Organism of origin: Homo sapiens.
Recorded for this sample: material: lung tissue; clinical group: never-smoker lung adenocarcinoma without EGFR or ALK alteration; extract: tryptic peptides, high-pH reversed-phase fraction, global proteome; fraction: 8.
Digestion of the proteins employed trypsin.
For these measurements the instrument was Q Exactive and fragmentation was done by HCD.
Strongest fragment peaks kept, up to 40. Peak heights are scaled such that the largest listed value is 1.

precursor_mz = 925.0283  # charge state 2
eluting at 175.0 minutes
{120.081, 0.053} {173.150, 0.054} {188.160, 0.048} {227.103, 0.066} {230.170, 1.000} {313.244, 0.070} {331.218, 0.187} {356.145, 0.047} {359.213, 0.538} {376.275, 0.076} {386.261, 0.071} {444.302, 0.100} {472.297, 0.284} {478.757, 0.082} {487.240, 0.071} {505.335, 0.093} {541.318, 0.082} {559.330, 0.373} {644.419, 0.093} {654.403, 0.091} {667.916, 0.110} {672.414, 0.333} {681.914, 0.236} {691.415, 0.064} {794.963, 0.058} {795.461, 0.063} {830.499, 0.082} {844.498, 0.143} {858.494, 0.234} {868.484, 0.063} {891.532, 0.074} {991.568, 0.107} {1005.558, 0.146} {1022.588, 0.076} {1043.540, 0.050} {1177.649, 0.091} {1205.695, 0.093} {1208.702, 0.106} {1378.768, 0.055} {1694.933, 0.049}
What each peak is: y4 487.24, y5 +K[TMT6plex] 844.50, y6 +F 991.57, y7 +W 1177.65, b1 +[TMT6plex]-E 359.21, b2 +I 472.30, b3 +S 559.33, b4 +L 672.41, b5 +W 858.49, b6 +F 1005.56, b7++ +K[TMT6plex] 681.91, b9++ +PE 794.96, b3-H2O 541.32, b4-H2O 654.40, a1 331.22, a2 444.30, a4 644.42, a5 830.50, int. PE 227.10, int. PEE 356.15, int. FK[TMT6plex] 505.34, int. WFK[TMT6plex] 691.42, imm F 120.08, cleaved tag 230.17, b9++ iso1 795.46
Assignment: [TMT6plex]-EISLWFK[TMT6plex]PEEL
Posterior probability: 0.99
Mods: a TMT 6/10/11-plex tag on the N-terminus and a TMT 6/10/11-plex tag on K7
Elemental formula: C83[13C]8H139N15[15N]2O23
Precursor mass error: -1.0 ppm
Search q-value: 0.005
Protein's organism: Homo sapiens